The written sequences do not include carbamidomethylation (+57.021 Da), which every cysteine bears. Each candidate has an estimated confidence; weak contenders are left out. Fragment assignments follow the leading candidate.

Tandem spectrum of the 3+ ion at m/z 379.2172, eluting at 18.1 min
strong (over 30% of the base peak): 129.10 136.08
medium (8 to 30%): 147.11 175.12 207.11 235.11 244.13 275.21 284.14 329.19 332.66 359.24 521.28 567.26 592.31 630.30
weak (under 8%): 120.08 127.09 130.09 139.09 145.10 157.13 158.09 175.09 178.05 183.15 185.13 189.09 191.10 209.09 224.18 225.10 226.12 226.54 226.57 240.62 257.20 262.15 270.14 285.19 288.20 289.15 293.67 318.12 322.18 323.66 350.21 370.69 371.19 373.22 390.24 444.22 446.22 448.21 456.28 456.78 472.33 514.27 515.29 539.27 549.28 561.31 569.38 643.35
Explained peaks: y1 at 175.12, y2 at 288.20, y3 at 359.24, y4 at 472.33, y5 at 569.38, y5^2 at 285.19, y8^2 at 456.28, y9^3 at 350.21, b2 at 225.10, b3^2 at 191.10, b5 at 567.26, b5^2 at 284.14, b6^2 at 332.66, y1-17 at 158.09, b6-18^2 at 323.66, a5 at 539.27
Peptide candidates: {"SHRGEPIAIR": "99%"}
Mods: none
Elemental formula: C48H82N18O14
Theoretical neutral mass: 1134.6258 Da
Precursor mass error: +3.5 ppm
Bond coverage: 8 of 9
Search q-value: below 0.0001
Taxon: Fervidobacterium pennivorans
Observed mass: 1134.630 Da
Peptide ends: one end was not made by the enzyme
Residues the ladder does not order: G4-E5

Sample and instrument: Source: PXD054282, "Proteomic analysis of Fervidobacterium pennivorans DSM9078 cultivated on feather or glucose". Origin (species): Fervidobacterium pennivorans DSM 9078. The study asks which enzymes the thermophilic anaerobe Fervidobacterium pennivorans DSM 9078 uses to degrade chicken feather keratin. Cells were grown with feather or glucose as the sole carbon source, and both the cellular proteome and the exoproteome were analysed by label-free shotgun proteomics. Sample details: strain: DSM 9078; genome: CP003260. Protease: trypsin. The mass spectrometer was Orbitrap Exploris 480.